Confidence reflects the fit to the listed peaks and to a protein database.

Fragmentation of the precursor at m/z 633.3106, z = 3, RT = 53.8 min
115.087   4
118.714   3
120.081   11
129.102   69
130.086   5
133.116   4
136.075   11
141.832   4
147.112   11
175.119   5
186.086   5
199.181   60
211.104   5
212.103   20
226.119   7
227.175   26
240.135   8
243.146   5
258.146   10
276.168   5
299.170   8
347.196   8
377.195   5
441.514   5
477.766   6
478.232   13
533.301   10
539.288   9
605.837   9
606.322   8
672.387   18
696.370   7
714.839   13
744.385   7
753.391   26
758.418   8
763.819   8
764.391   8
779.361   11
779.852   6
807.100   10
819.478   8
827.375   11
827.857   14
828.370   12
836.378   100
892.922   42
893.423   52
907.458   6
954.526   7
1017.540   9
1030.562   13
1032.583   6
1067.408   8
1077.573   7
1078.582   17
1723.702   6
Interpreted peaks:
| m/z | ion |
|---|---|
| 836.378 | y13^2 |
| 129.102 | y1-18 |
| 199.181 | a2 |
| 893.423 | y14^2 iso1 |
| 892.922 | y14^2 |
| 227.175 | b2 |
| 827.857 | y13-17^2 |
| 478.232 | y4 |
| 714.839 | y11^2 |
| 779.361 | y12^2 |
| 827.375 | y13-18^2 |
| 136.075 | immonium Y |
| 147.112 | y1 |
| 258.146 | y2-18 |
| 606.322 | y5 |
| 347.196 | y3 |
| 130.086 | y1-17 |
Candidates:
1) ILNEMRDQYEKMAEK - near certain
Explained intensity: 58%; Backbone bonds with an ion: 8 of 14; Stretches of unproven order: M5-E10, A13-E14
Probable co-eluting peptide: FKGQILMPNIGYGSNKK (3+), giving y5 533.301, y6 696.370, y7 753.391, y10 1077.573

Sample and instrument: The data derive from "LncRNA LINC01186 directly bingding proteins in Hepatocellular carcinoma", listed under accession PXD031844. Sample source (organism): Homo sapiens. RNA pulldown from HepG2 lysate with biotinylated LINC01186 or EGFP RNA; SDS-PAGE, Coomassie staining, in-gel trypsin digestion, ZipTip C18 cleanup; LC-MS/MS on Orbitrap Fusion; Proteome Discoverer 2.1 search. Conditions of this sample: strain: HepG2; material: cell lysate; extract: RNA pulldown, in-gel tryptic digest. The protease used was trypsin. Mass spectrometer Orbitrap Fusion, fragmentation HCD.